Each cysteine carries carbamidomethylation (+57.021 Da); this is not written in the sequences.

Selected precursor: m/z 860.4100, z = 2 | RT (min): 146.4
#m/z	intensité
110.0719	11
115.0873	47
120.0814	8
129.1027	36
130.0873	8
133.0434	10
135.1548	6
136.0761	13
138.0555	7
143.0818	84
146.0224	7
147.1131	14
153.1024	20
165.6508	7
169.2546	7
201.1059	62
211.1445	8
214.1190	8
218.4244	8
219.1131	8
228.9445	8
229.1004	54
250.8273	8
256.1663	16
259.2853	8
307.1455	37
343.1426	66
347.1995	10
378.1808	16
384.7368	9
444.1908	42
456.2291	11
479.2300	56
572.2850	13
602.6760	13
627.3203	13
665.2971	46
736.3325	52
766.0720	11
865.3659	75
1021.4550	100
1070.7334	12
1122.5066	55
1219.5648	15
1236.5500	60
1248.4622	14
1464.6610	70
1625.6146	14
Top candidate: [Carbamyl]-VLPMNTGVEAGETACK
Match probability: 99%
PTMs: carbamylation on the N-terminus
Monoisotopic mass: 1718.7968 Da
Error: +5.1 ppm
Intensity explained: 80%
Species: Homo sapiens
Stretches of unproven order: P3-M4, G7-V8, G11-E12
Peak annotations: 115.0873 = a(1), 129.1027 = y(1)-H2O, 130.0873 = y(1)-NH3, 133.0434 = imm C(cam), 143.0818 = b(1), 147.1131 = y(1), 201.1059 = internal PM-CO, 211.1445 = internal LP, 229.1004 = internal PM, 256.1663 = b(2), 307.1455 = y(2), 343.1426 = internal PMN, 378.1808 = y(3), 444.1908 = internal PMNT, 456.2291 = internal LPMN, 479.2300 = y(4), 665.2971 = y(6), 736.3325 = y(7), 865.3659 = y(8), 1021.4550 = y(10), 1122.5066 = y(11), 1236.5500 = y(12), 1464.6610 = y(14)

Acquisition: The origin of the sample is Homo sapiens. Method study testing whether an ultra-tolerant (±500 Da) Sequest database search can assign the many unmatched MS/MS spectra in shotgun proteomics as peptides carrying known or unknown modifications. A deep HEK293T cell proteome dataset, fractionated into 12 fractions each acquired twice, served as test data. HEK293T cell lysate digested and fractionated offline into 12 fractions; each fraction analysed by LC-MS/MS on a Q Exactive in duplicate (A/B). Protease: trypsin. How were the ions fragmented? By HCD.